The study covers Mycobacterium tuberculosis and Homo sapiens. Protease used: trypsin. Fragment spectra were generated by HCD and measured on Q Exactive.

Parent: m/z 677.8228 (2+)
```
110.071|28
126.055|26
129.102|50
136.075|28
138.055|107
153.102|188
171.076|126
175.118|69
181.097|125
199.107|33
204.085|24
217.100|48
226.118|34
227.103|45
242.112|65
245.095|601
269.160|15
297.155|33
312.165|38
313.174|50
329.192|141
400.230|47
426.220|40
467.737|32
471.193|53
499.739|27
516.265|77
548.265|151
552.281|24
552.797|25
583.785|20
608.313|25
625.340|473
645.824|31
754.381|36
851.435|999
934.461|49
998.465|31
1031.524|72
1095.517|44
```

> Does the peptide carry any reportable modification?
Modified: yes (oxidation on M5).

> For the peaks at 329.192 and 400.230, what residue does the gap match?
The two peaks differ by 71.038; this matches alanine (A), residue mass 71.037.

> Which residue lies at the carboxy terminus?
Arginine, symbol R.

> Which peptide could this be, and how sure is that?
TSAPM(ox)PEPQAPGR (99%)

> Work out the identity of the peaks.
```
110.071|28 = ?
126.055|26 = ?
129.102|50 = ?
136.075|28 = ?
138.055|107 = ?
153.102|188 = ?
171.076|126 = b2-H2O+
175.118|69 = y1+
181.097|125 = ?
199.107|33 = internal PE-CO
204.085|24 = ?
217.100|48 = internal PM(ox)-CO
226.118|34 = internal PQ
227.103|45 = internal PE
242.112|65 = b3-H2O+
245.095|601 = internal PM(ox)
269.160|15 = ?
297.155|33 = internal PQA
312.165|38 = y3-NH3+
313.174|50 = y6++
329.192|141 = y3+
400.230|47 = y4+
426.220|40 = y8++
467.737|32 = y9-CH4SO++
471.193|53 = internal PM(ox)PE
499.739|27 = y9++
516.265|77 = y10-CH4SO++
548.265|151 = y10++
552.281|24 = ?
552.797|25 = ?
583.785|20 = y11++
608.313|25 = y6-NH3+
625.340|473 = y6+
645.824|31 = p-CH4SO++
754.381|36 = y7+
851.435|999 = y8+
934.461|49 = ?
998.465|31 = y9+
1031.524|72 = y10-CH4SO+
1095.517|44 = y10+
```

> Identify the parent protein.
Immunoglobulin heavy constant mu (IGHM, P01871, Homo sapiens), residues 379 to 391; it is shared, with other genes numbering 1.

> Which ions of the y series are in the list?
y1, y3, y4, y6, y7, y8, y9, y10 and y11.

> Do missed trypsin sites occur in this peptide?
None.

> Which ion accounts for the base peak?
Peak at m/z 851.435, assigned y8+: the last 8 residues (PEPQAPGR), charge 1+.